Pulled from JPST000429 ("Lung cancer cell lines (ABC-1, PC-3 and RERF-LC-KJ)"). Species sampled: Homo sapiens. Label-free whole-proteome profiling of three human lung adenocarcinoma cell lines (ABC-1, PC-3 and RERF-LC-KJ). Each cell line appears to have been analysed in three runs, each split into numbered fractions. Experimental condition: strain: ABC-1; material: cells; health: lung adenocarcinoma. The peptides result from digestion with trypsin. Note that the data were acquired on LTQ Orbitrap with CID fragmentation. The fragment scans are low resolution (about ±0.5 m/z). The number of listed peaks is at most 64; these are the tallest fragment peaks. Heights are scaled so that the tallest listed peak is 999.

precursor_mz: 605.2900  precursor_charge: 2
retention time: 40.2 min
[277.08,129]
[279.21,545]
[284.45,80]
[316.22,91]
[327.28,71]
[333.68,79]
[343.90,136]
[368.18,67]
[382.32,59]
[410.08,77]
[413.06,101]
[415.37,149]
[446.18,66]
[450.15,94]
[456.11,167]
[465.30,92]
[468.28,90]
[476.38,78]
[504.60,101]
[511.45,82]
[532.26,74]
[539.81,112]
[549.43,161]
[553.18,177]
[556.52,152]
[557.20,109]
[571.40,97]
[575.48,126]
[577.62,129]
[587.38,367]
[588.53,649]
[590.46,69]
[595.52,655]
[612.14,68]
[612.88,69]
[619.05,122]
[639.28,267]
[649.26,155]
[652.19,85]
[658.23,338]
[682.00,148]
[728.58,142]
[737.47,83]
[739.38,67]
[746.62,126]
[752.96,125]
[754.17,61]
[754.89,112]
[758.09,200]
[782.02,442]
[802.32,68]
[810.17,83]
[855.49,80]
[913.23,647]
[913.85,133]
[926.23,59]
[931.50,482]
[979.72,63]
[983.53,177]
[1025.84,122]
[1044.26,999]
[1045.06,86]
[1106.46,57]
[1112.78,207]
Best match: IIGATDSSGELM[Oxidation]
Conf.: near certain, 99%
Mods: oxidation on M12
Formula: C49H84N12O21S
Calculated monoisotopic mass: 1208.5595 Da
Error: +4.9 ppm
Explained intensity: 24%
Bond coverage: 9 of 11
Precursor neutral mass: 1208.565 Da
Peptide ends: one end was not made by the enzyme
Residues the ladder does not order: L11-M12
Annotated peaks:
[277.08,129] unknown
[279.21,545] y2
[284.45,80] b3
[316.22,91] unknown
[327.28,71] a4
[333.68,79] unknown
[343.90,136] unknown
[368.18,67] unknown
[382.32,59] unknown
[410.08,77] unknown
[413.06,101] unknown
[415.37,149] unknown
[446.18,66] unknown
[450.15,94] unknown
[456.11,167] b5
[465.30,92] y4
[468.28,90] unknown
[476.38,78] unknown
[504.60,101] unknown
[511.45,82] unknown
[532.26,74] unknown
[539.81,112] unknown
[549.43,161] unknown
[553.18,177] b6-H2O
[556.52,152] unknown
[557.20,109] unknown
[571.40,97] b6
[575.48,126] unknown
[577.62,129] unknown
[587.38,367] unknown
[588.53,649] unknown
[590.46,69] unknown
[595.52,655] unknown
[612.14,68] unknown
[612.88,69] unknown
[619.05,122] unknown
[639.28,267] y6
[649.26,155] unknown
[652.19,85] unknown
[658.23,338] b7
[682.00,148] unknown
[728.58,142] unknown
[737.47,83] unknown
[739.38,67] unknown
[746.62,126] unknown
[752.96,125] unknown
[754.17,61] unknown
[754.89,112] unknown
[758.09,200] unknown
[782.02,442] unknown
[802.32,68] b9
[810.17,83] unknown
[855.49,80] y8
[913.23,647] unknown
[913.85,133] unknown
[926.23,59] y9
[931.50,482] b10
[979.72,63] unknown
[983.53,177] y10
[1025.84,122] unknown
[1044.26,999] unknown
[1045.06,86] unknown
[1106.46,57] unknown
[1112.78,207] unknown